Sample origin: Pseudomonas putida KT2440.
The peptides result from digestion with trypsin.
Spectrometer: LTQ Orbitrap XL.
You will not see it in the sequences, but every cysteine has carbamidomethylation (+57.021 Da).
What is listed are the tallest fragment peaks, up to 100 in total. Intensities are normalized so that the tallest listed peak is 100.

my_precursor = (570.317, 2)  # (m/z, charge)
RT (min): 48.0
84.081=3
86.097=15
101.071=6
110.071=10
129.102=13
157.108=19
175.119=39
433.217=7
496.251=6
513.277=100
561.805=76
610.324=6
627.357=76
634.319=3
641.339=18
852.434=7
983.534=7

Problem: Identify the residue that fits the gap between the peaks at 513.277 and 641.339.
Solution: Here the gap is 128.062, a match for glutamine (Q) with its residue mass of 128.059.

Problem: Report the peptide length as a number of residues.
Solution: 9 residues in total.

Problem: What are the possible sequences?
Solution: RQLDQPNIR (very strong)

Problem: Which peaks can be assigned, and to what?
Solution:
86.097	immonium L/I
101.071	immonium Q
157.108	y_1-H2O
175.119	y_1
496.251	b_4-NH3
513.277	b_4
561.805	precursor-NH3 2+
610.324	y_5-NH3
627.357	y_5
641.339	b_5
852.434	b_7
983.534	y_8

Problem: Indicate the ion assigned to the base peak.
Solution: mz=513.277; ion=b_4; description=the first 4 residues (RQLD), charge 1+

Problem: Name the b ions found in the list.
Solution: b4, b5 and b7.

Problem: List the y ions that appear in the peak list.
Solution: y1, y5 and y8.

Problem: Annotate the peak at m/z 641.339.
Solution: The ion at m/z 641.339 is b_5, corresponding to the first 5 residues (RQLDQ), charge 1+.